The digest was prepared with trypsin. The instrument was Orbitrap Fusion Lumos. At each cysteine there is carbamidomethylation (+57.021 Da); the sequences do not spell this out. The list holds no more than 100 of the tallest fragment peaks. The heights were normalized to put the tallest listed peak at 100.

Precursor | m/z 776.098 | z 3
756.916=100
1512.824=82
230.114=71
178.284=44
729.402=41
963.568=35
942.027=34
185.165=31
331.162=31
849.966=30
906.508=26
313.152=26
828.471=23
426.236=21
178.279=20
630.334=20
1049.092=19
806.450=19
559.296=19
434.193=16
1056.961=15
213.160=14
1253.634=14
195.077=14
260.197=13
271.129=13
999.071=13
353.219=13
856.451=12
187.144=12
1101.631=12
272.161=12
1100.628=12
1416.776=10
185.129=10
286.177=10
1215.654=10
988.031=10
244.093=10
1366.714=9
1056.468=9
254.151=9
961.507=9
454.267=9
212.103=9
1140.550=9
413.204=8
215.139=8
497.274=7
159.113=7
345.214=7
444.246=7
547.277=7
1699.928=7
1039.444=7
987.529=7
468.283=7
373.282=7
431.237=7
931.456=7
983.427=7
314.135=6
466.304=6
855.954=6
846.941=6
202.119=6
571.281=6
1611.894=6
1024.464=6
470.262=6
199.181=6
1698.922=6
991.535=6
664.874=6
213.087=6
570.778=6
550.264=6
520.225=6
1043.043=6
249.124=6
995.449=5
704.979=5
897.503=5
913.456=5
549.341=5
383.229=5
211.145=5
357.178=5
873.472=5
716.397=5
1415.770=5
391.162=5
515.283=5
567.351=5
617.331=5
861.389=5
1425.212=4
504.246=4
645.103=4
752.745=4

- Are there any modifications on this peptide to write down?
  No, none.

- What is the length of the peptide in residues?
  Length: 21 residues.

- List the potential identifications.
  * TQTIALSVPSIDHPFFAQLIK [almost certain]

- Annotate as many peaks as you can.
  m/z 260.197: y2 +IK
m/z 373.282: y3 +L
m/z 187.144: y3²⁺
m/z 963.568: y8
m/z 1100.628: y9 +H
m/z 1215.654: y10 +D
m/z 664.874: y11²⁺ +I
m/z 1415.770: y12 +S
m/z 1512.824: y13 +P
m/z 756.916: y13²⁺
m/z 1611.894: y14 +V
m/z 806.450: y14²⁺
m/z 1698.922: y15 +S
m/z 849.966: y15²⁺
m/z 906.508: y16²⁺ +L
m/z 942.027: y17²⁺ +A
m/z 1049.092: y19²⁺ +TI
m/z 230.114: b2 +TQ
m/z 331.162: b3 +T
m/z 444.246: b4 +I
m/z 515.283: b5 +A
m/z 897.503: y16-H2O²⁺
m/z 212.103: b2-H2O
m/z 213.087: b2-NH3
m/z 313.152: b3-H2O
m/z 314.135: b3-NH3
m/z 426.236: b4-H2O
m/z 497.274: b5-H2O
m/z 202.119: a2
m/z 185.129: internal IA
m/z 215.139: internal TI
m/z 254.151: internal ALS-H2O
m/z 272.161: internal ALS
m/z 286.177: internal TIA
m/z 413.204: internal PSID
m/z 550.264: internal PSIDH
m/z 1101.631: y9+i
m/z 1699.928: y15+i

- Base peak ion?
  The peak at m/z 756.916 is y13²⁺: the last 13 residues (PSIDHPFFAQLIK), charge 2+.

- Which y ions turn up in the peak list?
  y2, y3, y8, y9, y10, y11, y12, y13, y14, y15, y16, y17 and y19.

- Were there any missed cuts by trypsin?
  No site was missed.

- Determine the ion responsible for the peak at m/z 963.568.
  m/z 963.568 corresponds to y8, i.e. the last 8 residues (PFFAQLIK), charge 1+.